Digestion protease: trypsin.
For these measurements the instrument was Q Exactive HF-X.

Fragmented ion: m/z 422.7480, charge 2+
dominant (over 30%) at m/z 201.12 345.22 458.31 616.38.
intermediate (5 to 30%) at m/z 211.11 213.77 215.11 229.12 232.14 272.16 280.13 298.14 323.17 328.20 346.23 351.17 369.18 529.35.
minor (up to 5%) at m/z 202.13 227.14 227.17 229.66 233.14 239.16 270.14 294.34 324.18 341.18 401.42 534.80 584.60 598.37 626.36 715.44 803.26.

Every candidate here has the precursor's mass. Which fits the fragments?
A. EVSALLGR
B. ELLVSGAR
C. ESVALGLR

Choice A (EVSALLGR).

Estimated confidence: confident
Peak identities: [(201.12, "a2+"), (211.11, "b2-H2O+"), (215.11, "y2-NH3+"), (229.12, "b2+"), (229.66, "y4++"), (232.14, "y2+"), (272.16, "int(SAL)"), (298.14, "b3-H2O+"), (328.20, "y3-NH3+"), (345.22, "y3+"), (369.18, "b4-H2O+"), (458.31, "y4+"), (529.35, "y5+"), (598.37, "y6-H2O+"), (616.38, "y6+"), (715.44, "y7+")]